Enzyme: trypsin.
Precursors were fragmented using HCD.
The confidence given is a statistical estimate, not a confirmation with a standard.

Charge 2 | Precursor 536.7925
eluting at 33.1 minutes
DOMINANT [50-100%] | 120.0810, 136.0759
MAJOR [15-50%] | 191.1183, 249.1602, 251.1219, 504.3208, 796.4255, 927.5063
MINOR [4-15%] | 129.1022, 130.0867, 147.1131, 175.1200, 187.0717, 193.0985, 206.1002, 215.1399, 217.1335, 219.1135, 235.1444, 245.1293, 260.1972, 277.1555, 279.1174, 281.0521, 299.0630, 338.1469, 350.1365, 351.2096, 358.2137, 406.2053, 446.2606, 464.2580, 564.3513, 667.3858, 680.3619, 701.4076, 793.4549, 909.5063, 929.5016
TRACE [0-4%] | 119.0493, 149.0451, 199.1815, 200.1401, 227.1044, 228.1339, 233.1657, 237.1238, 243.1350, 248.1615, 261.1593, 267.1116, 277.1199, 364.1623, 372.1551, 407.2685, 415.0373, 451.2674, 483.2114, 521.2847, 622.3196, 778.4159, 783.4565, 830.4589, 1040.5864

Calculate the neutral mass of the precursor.
1071.570 Da = 2 × (m/z − 1.00728).

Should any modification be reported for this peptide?
None.

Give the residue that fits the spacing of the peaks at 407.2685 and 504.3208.
For a gap of 97.0523, the match is proline (P), with residue mass 97.0528.

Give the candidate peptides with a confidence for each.
YIEYPFLK
Confidence: 99%

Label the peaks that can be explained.
ion	m/z
y1	147.11
y2	260.20
y3	407.27
y4	504.32
y5	667.39
y6	796.43
y7	909.51
b2	277.16
b3	406.21
y1-18	129.10
y1-17	130.09
y6-18	778.42
y7-18^2	446.26
a2	249.16
int(IE-28)	215.14
int(PF-28)	217.13
int(FL-28)	233.17
int(IE)	243.14
int(PF)	245.13
int(FL)	261.16
int(PFL)	358.21
Imm-F	120.08
Imm-Y	136.08

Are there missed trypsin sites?
Zero.

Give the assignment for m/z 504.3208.
At m/z 504.3208 the ion is y4, which denotes the last 4 residues (PFLK), charge 1+.

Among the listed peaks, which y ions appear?
y1, y2, y3, y4, y5, y6 and y7.

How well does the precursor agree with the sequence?
The theoretical m/z is 536.7893, which gives an error of +5.9 ppm.